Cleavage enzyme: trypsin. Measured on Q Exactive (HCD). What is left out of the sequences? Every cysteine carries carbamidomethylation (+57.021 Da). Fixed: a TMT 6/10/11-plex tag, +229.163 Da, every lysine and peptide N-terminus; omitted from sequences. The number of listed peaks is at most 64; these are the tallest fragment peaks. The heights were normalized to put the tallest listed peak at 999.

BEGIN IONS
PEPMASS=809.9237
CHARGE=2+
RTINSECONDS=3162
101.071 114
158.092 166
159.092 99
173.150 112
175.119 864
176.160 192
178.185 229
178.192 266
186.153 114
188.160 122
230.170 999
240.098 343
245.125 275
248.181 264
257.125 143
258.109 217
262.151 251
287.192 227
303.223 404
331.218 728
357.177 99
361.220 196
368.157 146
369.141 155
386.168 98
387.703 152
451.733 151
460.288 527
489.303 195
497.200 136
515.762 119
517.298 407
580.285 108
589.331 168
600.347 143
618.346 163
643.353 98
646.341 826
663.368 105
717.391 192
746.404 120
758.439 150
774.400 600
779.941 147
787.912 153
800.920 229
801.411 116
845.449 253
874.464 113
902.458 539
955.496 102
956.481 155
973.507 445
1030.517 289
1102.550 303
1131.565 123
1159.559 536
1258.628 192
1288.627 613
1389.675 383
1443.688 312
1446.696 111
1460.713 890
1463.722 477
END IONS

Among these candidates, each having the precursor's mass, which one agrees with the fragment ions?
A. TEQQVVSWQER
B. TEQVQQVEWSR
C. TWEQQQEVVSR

The peptide is TWEQQQEVVSR (C).

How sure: 0.99
Interpreted peaks: 230.170 cleaved tag; 175.119 y1; 646.341 b3; 331.218 b1; 1288.627 y10; 774.400 b4; 902.458 b5; 1159.559 b7; 460.288 y4; 973.507 y8; 517.298 b2; 303.223 a1; 240.098 internal EQ-H2O; 1102.550 y9; 1030.517 b6; 245.125 y2-NH3; 845.449 y7; 262.151 y2; 800.920 precursor-H2O++; 258.109 internal EQ; 361.220 y3; 489.303 a2; 1258.628 b8; 717.391 y6; 589.331 y5; 158.092 y1-NH3; 618.346 a3; 956.481 y8-NH3; 368.157 internal EQQ-H2O; 257.125 internal QQ; 1131.565 a7; 746.404 a4; 801.411 precursor-NH3++; 101.071 Q immonium; 874.464 a5; 955.496 y8-H2O; 159.092 W immonium; 357.177 internal QEV; 386.168 internal EQQ